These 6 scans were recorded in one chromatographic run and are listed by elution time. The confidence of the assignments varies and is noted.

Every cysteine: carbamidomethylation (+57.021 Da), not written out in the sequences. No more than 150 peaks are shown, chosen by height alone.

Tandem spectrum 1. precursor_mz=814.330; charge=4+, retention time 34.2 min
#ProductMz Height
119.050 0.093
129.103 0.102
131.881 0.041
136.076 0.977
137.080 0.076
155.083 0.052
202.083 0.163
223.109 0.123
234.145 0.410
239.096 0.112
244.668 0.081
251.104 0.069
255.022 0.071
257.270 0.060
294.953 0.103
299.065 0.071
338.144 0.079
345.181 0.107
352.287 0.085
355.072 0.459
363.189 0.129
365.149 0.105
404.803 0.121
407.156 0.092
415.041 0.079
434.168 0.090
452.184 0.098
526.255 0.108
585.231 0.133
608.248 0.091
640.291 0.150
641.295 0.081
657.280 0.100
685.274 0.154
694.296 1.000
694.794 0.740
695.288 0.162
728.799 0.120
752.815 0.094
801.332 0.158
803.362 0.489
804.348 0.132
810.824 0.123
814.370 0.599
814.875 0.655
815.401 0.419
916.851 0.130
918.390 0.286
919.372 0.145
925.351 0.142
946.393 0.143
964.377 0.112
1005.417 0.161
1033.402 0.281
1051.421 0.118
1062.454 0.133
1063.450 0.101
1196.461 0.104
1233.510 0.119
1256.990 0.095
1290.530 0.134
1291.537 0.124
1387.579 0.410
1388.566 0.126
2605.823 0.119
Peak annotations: y1-H2O at 129.10, immonium Y at 136.08, immonium Y isotope at 137.08, PG internal at 155.08, NS internal at 202.08, SY-CO internal at 223.11, y2 at 234.15, SY internal at 251.10, y3-H2O at 345.18, y3 at 363.19, SYN internal at 365.15, NYE internal at 407.16, y4 at 526.26, y12-H2O 2+ at 608.25, y5 at 640.29, y5 isotope at 641.30, b6 at 657.28, y14 2+ at 694.30, y14 2+ isotope at 694.79, y15-H2O 2+ at 728.80, b8 at 801.33, y6 at 803.36, y7 at 918.39, b17-H2O 2+ at 925.35, b9-H2O at 946.39, y8 at 1005.42, b10-H2O at 1033.40, b10 at 1051.42, y9 at 1062.45, y9 isotope at 1063.45, y12 at 1233.51, y13 at 1290.53, y13 isotope at 1291.54, y14 at 1387.58
Match: GYNHGQGSYSYSN(+0.98)SYNSPGGGGGSDYNYESK
Chance of being right: 60%
Next best: GYNHGQGSYSYSNSYN(+0.98)SPGGGGGSDYNYESK [30%]; GYNHGQGSYSYSNSYNSPGGGGGSDYNYESK picked at isotope +1 [10%]
Protein match: Interleukin enhancer-binding factor 3 (ILF3, Q12906)
Protein positions: 776-806
Organism: Homo sapiens

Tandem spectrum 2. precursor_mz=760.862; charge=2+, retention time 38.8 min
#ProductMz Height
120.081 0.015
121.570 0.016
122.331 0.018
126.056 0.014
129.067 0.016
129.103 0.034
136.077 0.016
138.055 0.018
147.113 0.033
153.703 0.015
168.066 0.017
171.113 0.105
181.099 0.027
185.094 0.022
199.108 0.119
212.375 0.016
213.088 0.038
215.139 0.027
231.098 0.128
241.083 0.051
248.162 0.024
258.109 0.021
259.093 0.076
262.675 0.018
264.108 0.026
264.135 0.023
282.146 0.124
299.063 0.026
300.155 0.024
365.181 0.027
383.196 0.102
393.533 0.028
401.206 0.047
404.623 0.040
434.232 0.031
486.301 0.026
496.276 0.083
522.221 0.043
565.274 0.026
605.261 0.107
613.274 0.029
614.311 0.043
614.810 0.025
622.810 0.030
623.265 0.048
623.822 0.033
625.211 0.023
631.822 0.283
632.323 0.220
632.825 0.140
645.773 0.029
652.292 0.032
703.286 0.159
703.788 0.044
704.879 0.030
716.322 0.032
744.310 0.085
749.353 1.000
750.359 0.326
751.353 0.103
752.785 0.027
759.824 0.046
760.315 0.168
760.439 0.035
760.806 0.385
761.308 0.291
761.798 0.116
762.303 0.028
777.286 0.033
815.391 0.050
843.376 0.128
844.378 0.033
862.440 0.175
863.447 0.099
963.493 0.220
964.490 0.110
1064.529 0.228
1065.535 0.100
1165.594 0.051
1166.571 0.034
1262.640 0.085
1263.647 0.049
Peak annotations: y1-H2O at 129.10, y1 at 147.11, PT-CO internal at 171.11, PT-H2O internal at 181.10, PS internal at 185.09, PT internal at 199.11, TL internal at 215.14, a2 at 231.10, b2-H2O at 241.08, y2 at 248.16, b2 at 259.09, PTT-H2O internal at 282.15, PTT internal at 300.16, PTTT internal at 401.21, y4 at 434.23, y5 at 565.27, y12-H2O 2+ at 622.81, y12 2+ at 631.82, y12 2+ isotope at 632.32, y12 2+ 2nd isotope at 632.83, y6 at 652.29, y7 at 749.35, y7 isotope at 750.36, y8 at 862.44, y8 isotope at 863.45, y9 at 963.49, y9 isotope at 964.49, y10 at 1064.53, y10 isotope at 1065.54, y11 at 1165.59, y12 at 1262.64, y12 isotope at 1263.65
Match: EEPTTTLPSMGETK
Chance of being right: 99%
Next best: n/a
Elemental formula: C63H105N15O26S
Protein match: NEDD4-binding protein 2 (N4BP2, Q86UW6)
Protein positions: 31-44
Organism: Homo sapiens

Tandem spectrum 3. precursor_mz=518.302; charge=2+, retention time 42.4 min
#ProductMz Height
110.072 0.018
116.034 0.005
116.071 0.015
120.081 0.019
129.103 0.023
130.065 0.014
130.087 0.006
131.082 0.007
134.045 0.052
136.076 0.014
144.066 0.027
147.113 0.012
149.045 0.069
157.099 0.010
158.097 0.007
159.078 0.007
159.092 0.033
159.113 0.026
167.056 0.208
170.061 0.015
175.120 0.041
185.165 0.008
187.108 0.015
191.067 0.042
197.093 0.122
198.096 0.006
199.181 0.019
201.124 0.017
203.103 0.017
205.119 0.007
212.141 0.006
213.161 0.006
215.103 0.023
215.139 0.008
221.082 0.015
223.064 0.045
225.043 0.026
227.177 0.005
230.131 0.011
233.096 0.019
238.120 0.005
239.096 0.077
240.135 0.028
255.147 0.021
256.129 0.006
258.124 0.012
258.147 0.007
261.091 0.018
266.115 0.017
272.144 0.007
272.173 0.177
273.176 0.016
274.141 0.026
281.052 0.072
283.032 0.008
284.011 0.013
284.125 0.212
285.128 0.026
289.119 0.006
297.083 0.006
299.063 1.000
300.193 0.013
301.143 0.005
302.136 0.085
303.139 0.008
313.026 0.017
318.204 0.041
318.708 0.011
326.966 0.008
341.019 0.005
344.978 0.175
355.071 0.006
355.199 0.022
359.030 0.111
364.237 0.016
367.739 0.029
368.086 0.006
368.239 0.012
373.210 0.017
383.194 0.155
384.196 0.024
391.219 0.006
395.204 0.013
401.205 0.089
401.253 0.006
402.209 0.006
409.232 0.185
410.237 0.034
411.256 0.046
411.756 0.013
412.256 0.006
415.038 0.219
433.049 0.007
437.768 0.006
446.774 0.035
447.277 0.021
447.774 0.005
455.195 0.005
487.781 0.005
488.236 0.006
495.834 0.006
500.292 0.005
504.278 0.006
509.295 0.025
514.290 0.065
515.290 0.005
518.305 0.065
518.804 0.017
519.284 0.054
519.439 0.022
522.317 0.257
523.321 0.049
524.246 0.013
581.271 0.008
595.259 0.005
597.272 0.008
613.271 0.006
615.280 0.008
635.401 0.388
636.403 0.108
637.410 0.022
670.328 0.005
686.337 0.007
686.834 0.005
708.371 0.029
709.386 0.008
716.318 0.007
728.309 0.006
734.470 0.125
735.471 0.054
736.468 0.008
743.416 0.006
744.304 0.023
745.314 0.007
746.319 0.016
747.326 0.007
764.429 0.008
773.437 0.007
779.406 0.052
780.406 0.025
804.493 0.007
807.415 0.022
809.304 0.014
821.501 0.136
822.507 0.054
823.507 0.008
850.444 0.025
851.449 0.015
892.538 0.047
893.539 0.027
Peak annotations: immonium H at 110.07, a1 at 116.07, AS-CO internal at 131.08, b1 at 144.07, AS internal at 159.08, y1 at 175.12, VL-CO internal at 185.17, a2 at 187.11, b2-H2O at 197.09, b2-H2O isotope at 198.10, LL-CO internal at 199.18, VL internal at 213.16, b2 at 215.10, LL internal at 227.18, ASV-H2O internal at 240.14, y2-NH3 at 255.15, ASV internal at 258.15, y2 at 272.17, y2 isotope at 273.18, a3 at 274.14, b3-H2O at 284.13, b3-H2O isotope at 285.13, SVL internal at 300.19, b3 at 302.14, b3 isotope at 303.14, y5 2+ at 318.20, y5 2+ isotope at 318.71, LLH internal at 364.24, y6 2+ at 367.74, y6 2+ isotope at 368.24, a4 at 373.21, b4-H2O at 383.19, b4-H2O isotope at 384.20, y3-H2O at 391.22, b4 at 401.21, b4 isotope at 402.21, y3 at 409.23, y3 isotope at 410.24, y7 2+ at 411.26, y7 2+ isotope at 411.76, y7 2+ 2nd isotope at 412.26, y8-H2O 2+ at 437.77, y8 2+ at 446.77, y8 2+ isotope at 447.28, precursor-H2O 2+ at 509.30, b5 at 514.29, b5 isotope at 515.29, precursor 2+ at 518.31, precursor 2+ isotope at 518.80, y4 at 522.32, y4 isotope at 523.32, y5 at 635.40, y5 isotope at 636.40, y5 2nd isotope at 637.41, y6 at 734.47, y6 isotope at 735.47, y6 2nd isotope at 736.47, b7 at 764.43, y7 at 821.50, y7 isotope at 822.51, y7 2nd isotope at 823.51, y8 at 892.54, y8 isotope at 893.54
Match: (+42.01)-TASVLLHPR
Chance of being right: 99%
Next best: n/a
Elemental formula: C46H78N14O13
Protein match: Homeobox protein Hox-A13 (HOXA13, P31271)
Protein positions: 2-10
Organism: Homo sapiens

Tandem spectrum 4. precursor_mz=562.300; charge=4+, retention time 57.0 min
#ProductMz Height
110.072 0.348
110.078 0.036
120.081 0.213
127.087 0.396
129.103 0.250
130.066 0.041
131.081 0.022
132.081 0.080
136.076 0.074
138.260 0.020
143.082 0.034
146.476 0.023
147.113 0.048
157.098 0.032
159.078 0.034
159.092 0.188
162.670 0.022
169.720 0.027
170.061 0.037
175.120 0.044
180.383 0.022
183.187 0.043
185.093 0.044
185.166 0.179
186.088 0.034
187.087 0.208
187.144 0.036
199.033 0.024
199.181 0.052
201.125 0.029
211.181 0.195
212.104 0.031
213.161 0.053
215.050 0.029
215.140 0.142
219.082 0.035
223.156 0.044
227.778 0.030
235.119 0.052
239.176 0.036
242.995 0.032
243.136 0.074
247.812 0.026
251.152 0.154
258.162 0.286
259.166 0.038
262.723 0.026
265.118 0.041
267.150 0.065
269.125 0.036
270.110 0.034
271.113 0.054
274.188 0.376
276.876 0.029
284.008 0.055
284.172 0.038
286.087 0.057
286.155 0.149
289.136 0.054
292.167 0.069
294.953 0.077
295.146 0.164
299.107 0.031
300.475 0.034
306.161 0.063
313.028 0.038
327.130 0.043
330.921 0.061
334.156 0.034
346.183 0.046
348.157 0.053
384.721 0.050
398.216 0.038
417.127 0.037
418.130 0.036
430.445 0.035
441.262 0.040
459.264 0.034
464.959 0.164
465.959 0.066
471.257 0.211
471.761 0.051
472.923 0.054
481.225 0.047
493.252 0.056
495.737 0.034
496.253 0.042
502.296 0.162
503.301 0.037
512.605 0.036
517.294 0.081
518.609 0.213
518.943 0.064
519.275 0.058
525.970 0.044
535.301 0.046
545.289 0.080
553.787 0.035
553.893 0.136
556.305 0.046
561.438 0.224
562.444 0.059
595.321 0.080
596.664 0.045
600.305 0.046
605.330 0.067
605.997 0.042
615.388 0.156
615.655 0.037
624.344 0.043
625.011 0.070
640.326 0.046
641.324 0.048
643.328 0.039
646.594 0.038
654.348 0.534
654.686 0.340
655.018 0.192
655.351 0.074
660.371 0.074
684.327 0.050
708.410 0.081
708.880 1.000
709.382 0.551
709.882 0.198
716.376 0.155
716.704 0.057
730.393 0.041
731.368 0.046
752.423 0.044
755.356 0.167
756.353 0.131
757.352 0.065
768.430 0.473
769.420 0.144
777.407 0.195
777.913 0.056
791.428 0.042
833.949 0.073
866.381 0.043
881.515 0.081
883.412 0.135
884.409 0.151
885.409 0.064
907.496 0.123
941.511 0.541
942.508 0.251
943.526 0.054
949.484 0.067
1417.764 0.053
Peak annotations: immonium H at 110.07, immonium F at 120.08, immonium Y at 136.08, PS-CO internal at 157.10, immonium W at 159.09, y1 at 175.12, PS internal at 185.09, LV-CO internal at 185.17, PN internal at 212.10, LV internal at 213.16, LH-CO internal at 223.16, HP internal at 235.12, y4-NH3 2+ at 243.14, LH internal at 251.15, a2 at 258.16, a2 isotope at 259.17, FF-CO internal at 267.15, y2 at 274.19, b2 at 286.16, YK internal at 292.17, FF internal at 295.15, WF-CO internal at 306.16, PND internal at 327.13, WF internal at 334.16, PSY internal at 348.16, y8 2+ at 471.26, y8 2+ isotope at 471.76, y12 3+ at 472.92, WFF internal at 481.23, y4 at 502.30, y4 isotope at 503.30, y13 3+ at 518.61, y13 3+ isotope at 518.94, y13 3+ 2nd isotope at 519.28, y9 2+ at 535.30, FFLH internal at 545.29, y14 3+ at 556.31, y15 3+ at 605.33, y5 at 615.39, y16 3+ at 654.35, y16 3+ isotope at 654.69, y16 3+ 2nd isotope at 655.02, y16 3+ 3rd isotope at 655.35, y12 2+ at 708.88, y12 2+ isotope at 709.38, y12 2+ 2nd isotope at 709.88, y17 3+ at 716.38, y13 2+ at 777.41, y13 2+ isotope at 777.91, y14 2+ at 833.95, y15 2+ at 907.50, y8 at 941.51, y8 isotope at 942.51
Match: VWFFLHPSYKPNDLVEVR
Chance of being right: 99%
Next best: n/a
Elemental formula: C109H156N26O26
Protein match: YEATS domain-containing protein 2 (YEATS2, Q9ULM3)
Protein positions: 254-271
Organism: Homo sapiens

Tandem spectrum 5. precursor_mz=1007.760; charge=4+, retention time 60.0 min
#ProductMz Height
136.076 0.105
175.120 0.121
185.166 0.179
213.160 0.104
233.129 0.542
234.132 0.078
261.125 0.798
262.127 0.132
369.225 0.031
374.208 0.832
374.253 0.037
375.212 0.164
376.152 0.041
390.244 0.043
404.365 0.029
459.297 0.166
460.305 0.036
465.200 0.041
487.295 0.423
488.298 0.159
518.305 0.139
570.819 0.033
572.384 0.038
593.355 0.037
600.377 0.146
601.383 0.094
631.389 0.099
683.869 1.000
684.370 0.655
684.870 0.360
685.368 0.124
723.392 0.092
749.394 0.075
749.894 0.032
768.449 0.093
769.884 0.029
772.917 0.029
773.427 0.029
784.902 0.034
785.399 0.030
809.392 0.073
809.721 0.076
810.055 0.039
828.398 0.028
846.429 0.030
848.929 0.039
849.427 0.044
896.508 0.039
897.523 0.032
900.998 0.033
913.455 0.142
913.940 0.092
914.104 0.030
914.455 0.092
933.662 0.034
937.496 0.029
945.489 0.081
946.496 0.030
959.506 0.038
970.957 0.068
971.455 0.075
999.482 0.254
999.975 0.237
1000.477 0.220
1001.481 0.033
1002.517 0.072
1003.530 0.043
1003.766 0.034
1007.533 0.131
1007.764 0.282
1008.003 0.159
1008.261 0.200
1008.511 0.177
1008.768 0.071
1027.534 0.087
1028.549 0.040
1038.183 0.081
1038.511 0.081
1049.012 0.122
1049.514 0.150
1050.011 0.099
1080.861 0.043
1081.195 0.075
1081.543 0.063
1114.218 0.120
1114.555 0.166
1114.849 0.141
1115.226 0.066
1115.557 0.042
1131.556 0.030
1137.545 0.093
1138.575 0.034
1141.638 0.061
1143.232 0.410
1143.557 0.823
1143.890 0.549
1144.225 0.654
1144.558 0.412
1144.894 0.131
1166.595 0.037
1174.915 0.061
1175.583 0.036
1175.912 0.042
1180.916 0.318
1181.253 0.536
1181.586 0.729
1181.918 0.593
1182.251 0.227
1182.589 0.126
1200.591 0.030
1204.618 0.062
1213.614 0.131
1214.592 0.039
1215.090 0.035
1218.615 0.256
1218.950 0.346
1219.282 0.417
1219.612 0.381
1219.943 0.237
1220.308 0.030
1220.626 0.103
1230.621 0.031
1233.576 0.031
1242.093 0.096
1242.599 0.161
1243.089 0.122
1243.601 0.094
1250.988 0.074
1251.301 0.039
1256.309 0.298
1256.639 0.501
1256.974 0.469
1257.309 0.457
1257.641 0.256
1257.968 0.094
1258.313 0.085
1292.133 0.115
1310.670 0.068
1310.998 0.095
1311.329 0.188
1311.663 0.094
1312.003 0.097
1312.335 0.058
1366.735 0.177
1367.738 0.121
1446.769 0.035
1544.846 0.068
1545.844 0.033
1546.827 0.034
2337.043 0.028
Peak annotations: immonium Y at 136.08, y1 at 175.12, a2 at 233.13, a2 isotope at 234.13, b2 at 261.13, b2 isotope at 262.13, b3 at 374.21, b3 isotope at 375.21, y3 at 390.24, a4 at 459.30, a4 isotope at 460.31, b4 at 487.30, b4 isotope at 488.30, y5 at 518.31, y10 2+ at 570.82, a5 at 572.38, b10 2+ at 593.36, b5 at 600.38, b5 isotope at 601.38, y6 at 631.39, y12 2+ at 683.87, y12 2+ isotope at 684.37, y12 2+ 2nd isotope at 684.87, y12 2+ 3rd isotope at 685.37, b12 2+ at 723.39, y7 at 768.45, y14 2+ at 784.90, y14 2+ isotope at 785.40, y22 3+ at 809.39, y22 3+ isotope at 809.72, y22 3+ 2nd isotope at 810.06, y23 3+ at 828.40, y15 2+ at 848.93, y15 2+ isotope at 849.43, y8 at 896.51, y16 2+ at 913.46, y17 2+ at 970.96, y17 2+ isotope at 971.46, y18 2+ at 999.48, y18 2+ isotope at 999.98, y18 2+ 2nd isotope at 1000.48, y9 at 1027.53, y19 2+ at 1049.01, y19 2+ isotope at 1049.51, y19 2+ 2nd isotope at 1050.01, y30 3+ at 1114.22, y30 3+ isotope at 1114.56, y31 3+ at 1143.23, y31 3+ isotope at 1143.56, y31 3+ 2nd isotope at 1143.89, y31 3+ 3rd isotope at 1144.23, y32 3+ at 1180.92, y32 3+ isotope at 1181.25, y32 3+ 2nd isotope at 1181.59, y32 3+ 3rd isotope at 1181.92, y33 3+ at 1218.62, y33 3+ isotope at 1218.95, y33 3+ 2nd isotope at 1219.28, y33 3+ 3rd isotope at 1219.61, y23-NH3 2+ at 1233.58, y23 2+ at 1242.09, y23 2+ isotope at 1242.60, y34 3+ at 1256.31, y34 3+ isotope at 1256.64, y34 3+ 2nd isotope at 1256.97, y34 3+ 3rd isotope at 1257.31, y35 3+ at 1310.67, y35 3+ isotope at 1311.00, y35 3+ 2nd isotope at 1311.33, y35 3+ 3rd isotope at 1311.66, y12 at 1366.74, y12 isotope at 1367.74, b13 at 1544.85, b13 isotope at 1545.84
Match: PYLLISTQIRMEVGPTMVGDEQSDPELMQHLGASKR picked at isotope +1
Chance of being right: 90%
Next best: n/a
Elemental formula: C173H284N48O56S3
Protein match: GTP cyclohydrolase 1 feedback regulatory protein (GCHFR, P30047)
Protein positions: 2-37
Organism: Homo sapiens

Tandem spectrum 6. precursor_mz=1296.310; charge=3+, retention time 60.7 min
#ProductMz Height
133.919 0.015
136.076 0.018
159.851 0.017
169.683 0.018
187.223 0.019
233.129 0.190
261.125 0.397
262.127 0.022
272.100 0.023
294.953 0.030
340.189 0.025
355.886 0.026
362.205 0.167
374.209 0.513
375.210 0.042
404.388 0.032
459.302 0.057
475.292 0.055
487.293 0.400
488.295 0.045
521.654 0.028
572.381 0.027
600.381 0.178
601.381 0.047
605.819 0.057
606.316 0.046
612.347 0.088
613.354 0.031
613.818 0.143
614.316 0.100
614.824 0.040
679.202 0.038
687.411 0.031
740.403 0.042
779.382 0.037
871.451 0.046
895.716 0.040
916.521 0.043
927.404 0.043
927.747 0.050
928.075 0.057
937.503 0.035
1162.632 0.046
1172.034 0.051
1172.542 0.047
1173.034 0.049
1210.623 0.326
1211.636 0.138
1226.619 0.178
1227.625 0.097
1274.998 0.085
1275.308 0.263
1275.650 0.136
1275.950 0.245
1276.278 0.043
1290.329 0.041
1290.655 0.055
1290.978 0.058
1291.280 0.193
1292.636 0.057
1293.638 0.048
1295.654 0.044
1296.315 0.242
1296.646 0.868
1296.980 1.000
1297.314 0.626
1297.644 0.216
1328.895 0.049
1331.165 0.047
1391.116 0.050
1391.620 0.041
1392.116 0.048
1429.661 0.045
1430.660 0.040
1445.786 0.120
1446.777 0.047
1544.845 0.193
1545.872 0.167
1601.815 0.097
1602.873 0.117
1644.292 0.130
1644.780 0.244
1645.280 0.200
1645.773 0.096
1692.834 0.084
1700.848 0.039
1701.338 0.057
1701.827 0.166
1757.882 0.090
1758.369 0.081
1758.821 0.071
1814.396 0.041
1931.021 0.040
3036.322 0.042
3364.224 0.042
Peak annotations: immonium Y at 136.08, a2 at 233.13, b2 at 261.13, b2 isotope at 262.13, PEL internal at 340.19, y4 at 362.21, b3 at 374.21, b3 isotope at 375.21, a4 at 459.30, y5 at 475.29, b4 at 487.29, b4 isotope at 488.30, a5 at 572.38, b5 at 600.38, b5 isotope at 601.38, y11 2+ at 605.82, y11 2+ isotope at 606.32, y6 at 612.35, y6 isotope at 613.35, b6 at 687.41, y7 at 740.40, y8 at 871.45, b8 at 916.52, y22 2+ at 1172.03, y22 2+ isotope at 1172.54, y22 2+ 2nd isotope at 1173.03, y11 at 1210.62, y11 isotope at 1211.64, precursor-H2O 3+ at 1290.33, precursor-H2O 3+ isotope at 1290.66, precursor-H2O 3+ 2nd isotope at 1290.98, precursor 3+ at 1296.32, precursor 3+ isotope at 1296.65, precursor 3+ 2nd isotope at 1296.98, precursor 3+ 3rd isotope at 1297.31, y26 2+ at 1429.66, b12 at 1445.79, b13 at 1544.85, y30 2+ at 1644.29, y30 2+ isotope at 1644.78, y30 2+ 2nd isotope at 1645.28, y30 2+ 3rd isotope at 1645.77, y31 2+ at 1700.85, y31 2+ isotope at 1701.34, y31 2+ 2nd isotope at 1701.83
Match: PYLLISTQIRMEVGPTM(+15.99)VGDEQSDPELMQHLGASK
Chance of being right: 50%
Next best: PYLLISTQIRMEVGPTMVGDEQSDPELM(+15.99)QHLGASK [40%]
The peaks do not settle the modification site.
Protein match: GTP cyclohydrolase 1 feedback regulatory protein (GCHFR, P30047)
Protein positions: 2-36
Organism: Homo sapiens

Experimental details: This one is from Homo sapiens. Enzyme used for proteolysis: trypsin. Precursors were fragmented using HCD.